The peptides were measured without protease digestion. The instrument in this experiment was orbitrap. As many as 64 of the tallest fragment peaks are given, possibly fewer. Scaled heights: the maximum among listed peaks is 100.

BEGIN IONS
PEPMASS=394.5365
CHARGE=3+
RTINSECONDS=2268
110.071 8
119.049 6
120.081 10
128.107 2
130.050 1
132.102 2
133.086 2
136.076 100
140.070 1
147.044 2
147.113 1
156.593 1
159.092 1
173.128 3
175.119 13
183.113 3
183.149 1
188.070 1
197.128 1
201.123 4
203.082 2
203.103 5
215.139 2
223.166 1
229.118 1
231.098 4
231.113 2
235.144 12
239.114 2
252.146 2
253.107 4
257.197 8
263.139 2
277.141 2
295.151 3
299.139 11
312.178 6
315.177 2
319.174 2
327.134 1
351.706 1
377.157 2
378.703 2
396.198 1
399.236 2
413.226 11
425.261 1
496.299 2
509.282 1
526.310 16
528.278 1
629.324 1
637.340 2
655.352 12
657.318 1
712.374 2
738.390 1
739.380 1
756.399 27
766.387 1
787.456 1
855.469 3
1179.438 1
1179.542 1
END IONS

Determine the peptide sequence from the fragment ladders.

The neutral mass is 1180.588 Da for the 3+ precursor at m/z 394.5365.

Starting from water plus a proton (19.018), the y series reads from the C-terminus:
y1 175.119: +156.101 = R
y2 312.178: +137.059 = H
y3 413.226: +101.048 = T
y4 526.310: +113.084 = L/I
y5 655.352: +129.042 = E
y6 756.399: +101.047 = T
y7 855.469: +99.070 = V
Subtracting the last y ion from MH+: 326.13 = a gap consistent with Y + Y

The steps fix <326.13>VTELTHR, where a mass stands for residues that they leave open. Leu and Ile weigh the same, so both are written L.

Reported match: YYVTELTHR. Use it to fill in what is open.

Gap 326.13 -> YY (326.127)
Peptide mass: 1180.588 Da (calculated).

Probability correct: 99%
Explained peaks: Imm-H = 110.07 | Imm-Y = 136.08 | y(2)(2+) = 156.59 | int VT-28 = 173.13 | y(1) = 175.12 | int VT-18 = 183.11 | int LT-18 = 197.13 | int VT = 201.12 | int TE-28 = 203.10 | int LT = 215.14 | int TE = 231.10 | int YV-28 = 235.14 | int TH = 239.11 | int YV = 263.14 | y(2)-17 = 295.15 | a(2) = 299.14 | y(2) = 312.18 | y(5)-18(2+) = 319.17 | b(2) = 327.13 | y(6)(2+) = 378.70 | y(3)-17 = 396.20 | y(3) = 413.23 | y(4)-17 = 509.28 | y(4) = 526.31 | y(5)-18 = 637.34 | y(5) = 655.35 | y(6)-18 = 738.39 | y(6)-17 = 739.38 | y(6) = 756.40 | y(7) = 855.47